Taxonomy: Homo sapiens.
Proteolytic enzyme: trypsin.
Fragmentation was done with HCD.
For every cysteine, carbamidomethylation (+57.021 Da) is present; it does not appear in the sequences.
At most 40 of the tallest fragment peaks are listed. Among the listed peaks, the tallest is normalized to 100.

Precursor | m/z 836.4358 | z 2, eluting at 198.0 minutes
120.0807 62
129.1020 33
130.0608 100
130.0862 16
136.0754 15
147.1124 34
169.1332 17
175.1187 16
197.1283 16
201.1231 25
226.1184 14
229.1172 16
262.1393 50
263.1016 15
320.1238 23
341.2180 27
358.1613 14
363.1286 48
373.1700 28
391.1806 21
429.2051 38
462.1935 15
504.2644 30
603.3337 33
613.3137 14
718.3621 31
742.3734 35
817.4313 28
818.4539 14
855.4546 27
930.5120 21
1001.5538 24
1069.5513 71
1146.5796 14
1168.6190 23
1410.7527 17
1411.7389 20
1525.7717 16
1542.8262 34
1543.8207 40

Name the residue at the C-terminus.
Lysine (K).

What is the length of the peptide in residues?
Number of residues: 15.

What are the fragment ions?
147.1124 is y1 +K, 262.1393 is y2 +D, 391.1806 is y3 +E, 504.2644 is y4 +L, 603.3337 is y5 +V, 718.3621 is y6 +D, 817.4313 is y7 +V, 930.5120 is y8 +L, 1001.5538 is y9 +A, 1542.8262 is y14, 429.2051 is b4, 742.3734 is b7 +ELA, 855.4546 is b8 +L, 1069.5513 is b10 +VD, 1168.6190 is b11 +V, 1410.7527 is b13 +LE, 1525.7717 is b14 +D, 129.1020 is y1-H2O, 130.0862 is y1-NH3, 373.1700 is y3-H2O, 1411.7389 is y13-H2O, 358.1613 is int DEL, 1543.8207 is y14 isotope

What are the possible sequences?
(ac)-SLADELALVDVLEDK
Confidence: 0.98

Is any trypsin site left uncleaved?
Count: 0.

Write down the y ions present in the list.
y1, y2, y3, y4, y5, y6, y7, y8, y9 and y14.

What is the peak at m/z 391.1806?
The ion y3 gives the peak at m/z 391.1806; it corresponds to the last 3 residues (EDK), charge 1+.

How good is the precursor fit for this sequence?
Calculated m/z: 836.4380; error: -2.6 ppm.